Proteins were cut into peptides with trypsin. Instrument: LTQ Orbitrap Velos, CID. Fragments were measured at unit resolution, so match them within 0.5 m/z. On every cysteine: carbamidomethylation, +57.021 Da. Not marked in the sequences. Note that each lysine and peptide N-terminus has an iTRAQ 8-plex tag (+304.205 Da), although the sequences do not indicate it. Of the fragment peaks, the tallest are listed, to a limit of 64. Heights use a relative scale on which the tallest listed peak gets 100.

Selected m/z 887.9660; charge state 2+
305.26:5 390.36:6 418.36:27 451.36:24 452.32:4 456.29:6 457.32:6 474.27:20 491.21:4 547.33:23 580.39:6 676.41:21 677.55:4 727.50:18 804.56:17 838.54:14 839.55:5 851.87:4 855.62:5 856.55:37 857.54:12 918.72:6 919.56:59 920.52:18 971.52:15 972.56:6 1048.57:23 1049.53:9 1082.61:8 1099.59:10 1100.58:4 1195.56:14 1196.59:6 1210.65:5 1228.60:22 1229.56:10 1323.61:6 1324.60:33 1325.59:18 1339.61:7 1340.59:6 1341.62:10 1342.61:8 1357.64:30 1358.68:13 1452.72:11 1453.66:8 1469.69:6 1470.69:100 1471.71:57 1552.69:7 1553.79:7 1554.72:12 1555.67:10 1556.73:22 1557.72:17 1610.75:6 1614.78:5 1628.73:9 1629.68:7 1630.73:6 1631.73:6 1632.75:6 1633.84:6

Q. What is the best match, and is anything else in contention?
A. LEEQDEFEK
Est. probability: 99%

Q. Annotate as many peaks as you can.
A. 390.36 -> a1+, 418.36 -> b1+, 451.36 -> y1+, 452.32 -> y1+ 13C, 547.33 -> b2+, 580.39 -> y2+, 676.41 -> b3+, 677.55 -> b3+ 13C, 727.50 -> y3+, 804.56 -> b4+, 838.54 -> y4-H2O+, 856.55 -> y4+, 857.54 -> y4+ 13C, 919.56 -> b5+, 920.52 -> b5+ 13C, 971.52 -> y5+, 972.56 -> y5+ 13C, 1048.57 -> b6+, 1049.53 -> b6+ 13C, 1082.61 -> y6-NH3+, 1099.59 -> y6+, 1100.58 -> y6+ 13C, 1195.56 -> b7+, 1196.59 -> b7+ 13C, 1210.65 -> y7-H2O+, 1228.60 -> y7+, 1229.56 -> y7+ 13C, 1324.60 -> b8+, 1325.59 -> b8+ 13C, 1339.61 -> y8-H2O+, 1357.64 -> y8+, 1358.68 -> y8+ 13C

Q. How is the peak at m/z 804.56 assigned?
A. The ion b4+ accounts for m/z 804.56: the first 4 residues (LEEQ), charge 1+.

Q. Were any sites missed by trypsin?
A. It has none.